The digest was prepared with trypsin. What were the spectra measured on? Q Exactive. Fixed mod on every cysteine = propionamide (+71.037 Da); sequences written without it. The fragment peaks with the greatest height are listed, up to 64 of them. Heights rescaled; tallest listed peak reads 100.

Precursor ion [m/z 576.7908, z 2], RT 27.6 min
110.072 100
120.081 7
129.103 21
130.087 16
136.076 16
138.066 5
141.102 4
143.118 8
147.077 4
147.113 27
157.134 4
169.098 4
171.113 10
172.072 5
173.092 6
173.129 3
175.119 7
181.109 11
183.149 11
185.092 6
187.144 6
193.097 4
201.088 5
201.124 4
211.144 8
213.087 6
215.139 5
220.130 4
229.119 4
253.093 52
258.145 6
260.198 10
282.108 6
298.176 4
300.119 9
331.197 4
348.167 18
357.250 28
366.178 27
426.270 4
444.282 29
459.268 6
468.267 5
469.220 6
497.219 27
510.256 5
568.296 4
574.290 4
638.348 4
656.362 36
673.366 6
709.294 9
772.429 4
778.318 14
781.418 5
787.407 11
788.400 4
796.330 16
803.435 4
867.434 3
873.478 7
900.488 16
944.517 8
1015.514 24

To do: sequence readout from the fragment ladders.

Since the precursor at m/z 576.7908 has charge 2+, its neutral mass is 1151.567 Da.

y series | from C-terminus | start H2O + H+ (19.018):
y1 147.113: +128.095 = K
y2 260.198: +113.085 = L/I
y3 357.250: +97.052 = P
y4 444.282: +87.032 = S
y6 656.362: +212.080 = possibly D + P
y7 787.407: +131.045 = M
y8 900.488: +113.081 = L/I
y9 1015.514: +115.026 = D
Last y ion to whole peptide (MH+): 137.06 = H

Series: b; read from: N-terminus; start: a proton (1.007):
b2 253.093: +252.086 = possibly D + H
b3 366.178: +113.085 = L/I
b4 497.219: +131.041 = M
b6 709.294: +212.075 = possibly D + P
b7 796.330: +87.036 = S
From the last b ion to the whole peptide (MH+ - H2O): 338.23 = a gap that this step does not resolve

Result: HDLM(212.075 Da)SPLK, incomplete where a mass is shown. Any L could be I.

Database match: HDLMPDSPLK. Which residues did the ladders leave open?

The gap of 212.075 is PD, calculated 212.080.
The whole peptide comes to 1151.564 Da, against 1151.567 measured.

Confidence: 99%
Assigned peaks: 110.072 immonium H | 253.093 b2 | 656.362 y6 | 444.282 y4 | 357.250 y3 | 497.219 b4 | 366.178 b3 | 147.113 y1 | 1015.514 y9 | 129.103 y1-H2O | 348.167 b3-H2O | 900.488 y8 | 796.330 b7 | 130.087 y1-NH3 | 778.318 b7-H2O | 787.407 y7 | 183.149 internal PL-CO | 260.198 y2 | 709.294 b6 | 300.119 internal PDS | 211.144 internal PL | 213.087 internal PD | 185.092 internal SP | 469.220 a4 | 282.108 internal PDS-H2O | 510.256 internal PDSPL | 426.270 y4-H2O | 298.176 internal SPL | 229.119 internal DL | 638.348 y6-H2O | 201.124 internal DL-CO